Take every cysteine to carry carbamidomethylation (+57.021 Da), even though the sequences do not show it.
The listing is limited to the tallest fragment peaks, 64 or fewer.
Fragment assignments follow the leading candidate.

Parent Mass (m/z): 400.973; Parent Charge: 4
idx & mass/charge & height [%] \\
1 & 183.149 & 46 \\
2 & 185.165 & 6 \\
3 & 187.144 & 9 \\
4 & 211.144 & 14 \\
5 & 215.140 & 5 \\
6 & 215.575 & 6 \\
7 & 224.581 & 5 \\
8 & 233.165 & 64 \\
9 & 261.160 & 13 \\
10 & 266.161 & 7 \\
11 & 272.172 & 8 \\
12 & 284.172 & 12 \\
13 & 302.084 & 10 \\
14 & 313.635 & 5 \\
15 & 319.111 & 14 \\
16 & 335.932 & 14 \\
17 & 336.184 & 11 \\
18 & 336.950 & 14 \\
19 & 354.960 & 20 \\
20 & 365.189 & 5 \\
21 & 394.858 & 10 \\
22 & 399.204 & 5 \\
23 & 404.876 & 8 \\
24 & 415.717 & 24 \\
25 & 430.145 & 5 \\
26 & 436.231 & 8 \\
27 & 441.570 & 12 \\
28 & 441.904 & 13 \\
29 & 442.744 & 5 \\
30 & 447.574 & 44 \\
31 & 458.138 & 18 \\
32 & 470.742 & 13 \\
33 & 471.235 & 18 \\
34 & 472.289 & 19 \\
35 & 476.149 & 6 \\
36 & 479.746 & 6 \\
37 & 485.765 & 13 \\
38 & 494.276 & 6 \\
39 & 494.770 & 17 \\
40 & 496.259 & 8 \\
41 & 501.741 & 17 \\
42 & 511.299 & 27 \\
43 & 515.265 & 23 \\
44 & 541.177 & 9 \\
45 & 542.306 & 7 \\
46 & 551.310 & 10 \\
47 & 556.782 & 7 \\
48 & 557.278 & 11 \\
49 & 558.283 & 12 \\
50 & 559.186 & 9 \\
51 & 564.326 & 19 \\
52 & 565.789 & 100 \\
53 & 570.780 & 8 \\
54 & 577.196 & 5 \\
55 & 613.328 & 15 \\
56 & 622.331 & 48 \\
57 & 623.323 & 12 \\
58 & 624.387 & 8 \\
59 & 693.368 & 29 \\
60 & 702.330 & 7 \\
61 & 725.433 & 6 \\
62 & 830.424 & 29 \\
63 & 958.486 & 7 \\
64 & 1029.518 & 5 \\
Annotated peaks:
564.326,y4
693.368,y5
830.424,y6
415.717,y6^2
958.486,y7
479.746,y7^2
1029.518,y8
515.265,y8^2
565.789,y9^2
622.331,y10^2
447.574,y11^3
335.932,y11^4
261.160,b2
470.742,y7-18^2
471.235,y7-17^2
556.782,y9-18^2
557.278,y9-17^2
613.328,y10-18^2
233.165,a2
183.149,internal PL-28
187.144,internal LT-28
211.144,internal PL
215.140,internal LT
336.184,y11^4 M+1
Proposed peptide: LFPLTAQHENFRK (0.99)
PTMs: none
Formula: C74H113N21O19
Calculated mass: 1599.8522 Da
Share of listed intensity explained: 59%
Bond coverage: 8 of 12
Protein match: Ubiquitin carboxyl-terminal hydrolase isozyme L1 (UCHL1, P09936)
Residues whose order the peaks leave open: L1-F2, N10-K13

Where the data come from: The specimen is from Homo sapiens. The sample: run type: fraction series; material: cell lysate tryptic digest; method: 2D SCX-RP UHPLC-MS/MS, long gradients; fraction: SCX 500 mM salt step. Precursors were fragmented using HCD.